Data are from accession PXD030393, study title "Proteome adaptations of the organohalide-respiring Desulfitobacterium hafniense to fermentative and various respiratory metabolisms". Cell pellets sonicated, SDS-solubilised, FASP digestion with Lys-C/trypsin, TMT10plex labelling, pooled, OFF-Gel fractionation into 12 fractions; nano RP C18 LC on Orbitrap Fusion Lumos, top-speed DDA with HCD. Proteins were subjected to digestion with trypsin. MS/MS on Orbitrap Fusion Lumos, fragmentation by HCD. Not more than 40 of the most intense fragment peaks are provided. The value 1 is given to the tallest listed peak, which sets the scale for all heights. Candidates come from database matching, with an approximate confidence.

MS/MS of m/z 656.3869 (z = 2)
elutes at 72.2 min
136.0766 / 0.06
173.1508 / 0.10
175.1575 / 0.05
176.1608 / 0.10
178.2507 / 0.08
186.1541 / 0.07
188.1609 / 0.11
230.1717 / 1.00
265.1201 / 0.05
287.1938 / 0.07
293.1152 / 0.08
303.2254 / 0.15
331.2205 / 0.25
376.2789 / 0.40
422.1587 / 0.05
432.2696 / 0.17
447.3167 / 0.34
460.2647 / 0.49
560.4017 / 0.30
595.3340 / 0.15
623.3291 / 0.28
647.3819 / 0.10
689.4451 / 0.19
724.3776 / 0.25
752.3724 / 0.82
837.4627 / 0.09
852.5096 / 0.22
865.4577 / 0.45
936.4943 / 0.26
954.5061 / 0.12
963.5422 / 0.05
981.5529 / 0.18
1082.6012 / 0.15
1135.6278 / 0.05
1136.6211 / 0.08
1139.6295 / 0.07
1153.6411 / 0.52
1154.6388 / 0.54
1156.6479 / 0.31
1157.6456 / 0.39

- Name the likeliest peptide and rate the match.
  [TMT6plex]-TEYELAK[TMT6plex], probability 0.99

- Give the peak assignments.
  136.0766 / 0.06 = imm. Y
173.1508 / 0.10 = ?
175.1575 / 0.05 = ?
176.1608 / 0.10 = ?
178.2507 / 0.08 = ?
186.1541 / 0.07 = ?
188.1609 / 0.11 = ?
230.1717 / 1.00 = whole tag
265.1201 / 0.05 = internal EY-CO
287.1938 / 0.07 = ?
293.1152 / 0.08 = internal EY
303.2254 / 0.15 = a1
331.2205 / 0.25 = b1
376.2789 / 0.40 = y1
422.1587 / 0.05 = internal EYE
432.2696 / 0.17 = a2
447.3167 / 0.34 = y2
460.2647 / 0.49 = b2
560.4017 / 0.30 = y3
595.3340 / 0.15 = a3
623.3291 / 0.28 = b3
647.3819 / 0.10 = precursor-H2O^2
689.4451 / 0.19 = y4
724.3776 / 0.25 = a4
752.3724 / 0.82 = b4
837.4627 / 0.09 = a5
852.5096 / 0.22 = y5
865.4577 / 0.45 = b5
936.4943 / 0.26 = b6
954.5061 / 0.12 = ?
963.5422 / 0.05 = y6-H2O
981.5529 / 0.18 = y6
1082.6012 / 0.15 = ?
1135.6278 / 0.05 = ?
1136.6211 / 0.08 = ?
1139.6295 / 0.07 = ?
1153.6411 / 0.52 = ?
1154.6388 / 0.54 = ?
1156.6479 / 0.31 = ?
1157.6456 / 0.39 = ?

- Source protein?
  DNA topoisomerase (ATP-hydrolyzing) (Dhaf_2677, B8FW91), residues 366 to 372.